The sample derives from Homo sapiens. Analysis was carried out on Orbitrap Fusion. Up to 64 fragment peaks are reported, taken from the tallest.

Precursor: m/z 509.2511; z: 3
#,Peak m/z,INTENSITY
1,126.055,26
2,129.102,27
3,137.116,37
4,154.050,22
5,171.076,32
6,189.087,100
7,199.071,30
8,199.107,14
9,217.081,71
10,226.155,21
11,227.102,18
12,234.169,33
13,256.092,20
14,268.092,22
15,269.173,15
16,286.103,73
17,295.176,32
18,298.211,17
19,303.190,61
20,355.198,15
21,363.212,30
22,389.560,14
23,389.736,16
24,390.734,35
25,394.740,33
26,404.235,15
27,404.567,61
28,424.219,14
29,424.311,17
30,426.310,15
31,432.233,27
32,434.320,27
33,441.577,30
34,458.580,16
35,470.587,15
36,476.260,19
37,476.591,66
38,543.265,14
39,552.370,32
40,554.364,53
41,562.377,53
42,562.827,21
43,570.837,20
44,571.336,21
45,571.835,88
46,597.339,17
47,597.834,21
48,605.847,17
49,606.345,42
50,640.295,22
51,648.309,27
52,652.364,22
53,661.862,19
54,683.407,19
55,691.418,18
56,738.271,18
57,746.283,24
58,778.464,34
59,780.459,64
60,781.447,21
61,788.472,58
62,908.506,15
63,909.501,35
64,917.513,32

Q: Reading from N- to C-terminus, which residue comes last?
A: That is lysine (K).

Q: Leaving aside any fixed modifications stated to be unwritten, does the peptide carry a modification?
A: Yes, as follows: phosphorylation on S3, a heavy SILAC label on R11 and a heavy SILAC label on K12.

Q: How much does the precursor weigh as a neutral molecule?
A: Result 1524.731 Da; calc: (m/z − 1.00728) × 3.

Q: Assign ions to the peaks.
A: 137.12 -> y1-18; 189.09 -> a2; 199.07 -> b2-18; 217.08 -> b2; 286.10 -> b3-98; 355.20 -> int PKE; 394.74 -> y6(2+); 434.32 -> y3; 476.59 -> prec-98(3+); 562.38 -> y4; 562.83 -> y9-18(2+); 571.84 -> y9(2+); 606.35 -> y10-98(2+); 640.30 -> b6-98; 691.42 -> y5; 738.27 -> b6; 788.47 -> y6; 917.51 -> y7

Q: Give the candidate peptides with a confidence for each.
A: {"SES(+79.97)PKEPEQLR(+10.01)K(+8.01)": "confident"}

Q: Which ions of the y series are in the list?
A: y3, y4, y5, y6, y7 and y9.